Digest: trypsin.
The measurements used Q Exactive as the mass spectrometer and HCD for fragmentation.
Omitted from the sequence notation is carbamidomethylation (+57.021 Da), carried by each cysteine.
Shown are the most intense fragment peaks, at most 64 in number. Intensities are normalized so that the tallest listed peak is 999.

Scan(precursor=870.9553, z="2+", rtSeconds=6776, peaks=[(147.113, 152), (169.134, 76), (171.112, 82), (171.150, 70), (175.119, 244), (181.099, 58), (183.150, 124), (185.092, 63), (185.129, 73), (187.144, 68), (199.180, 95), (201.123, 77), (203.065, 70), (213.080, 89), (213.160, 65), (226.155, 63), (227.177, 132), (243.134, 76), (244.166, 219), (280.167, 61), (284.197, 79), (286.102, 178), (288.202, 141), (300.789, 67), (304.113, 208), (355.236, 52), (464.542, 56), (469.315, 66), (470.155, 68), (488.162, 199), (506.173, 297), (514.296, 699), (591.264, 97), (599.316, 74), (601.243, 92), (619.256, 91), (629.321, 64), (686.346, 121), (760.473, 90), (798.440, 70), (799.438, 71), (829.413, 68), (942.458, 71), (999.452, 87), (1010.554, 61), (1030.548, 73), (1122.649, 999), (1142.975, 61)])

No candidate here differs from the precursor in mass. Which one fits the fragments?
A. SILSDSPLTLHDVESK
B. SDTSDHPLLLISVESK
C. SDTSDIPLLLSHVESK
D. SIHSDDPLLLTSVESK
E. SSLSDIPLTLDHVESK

C.

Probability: 99%
Annotation:
m/z 147.113: y1
m/z 199.180: internal LL-CO
m/z 201.123: internal LS
m/z 203.065: b2
m/z 227.177: internal LL
m/z 286.102: b3-H2O
m/z 304.113: b3
m/z 488.162: b5-H2O
m/z 506.173: b5
m/z 591.264: a6
m/z 599.316: y5
m/z 601.243: b6-H2O
m/z 619.256: b6
m/z 686.346: y6
m/z 799.438: y7
m/z 1122.649: y10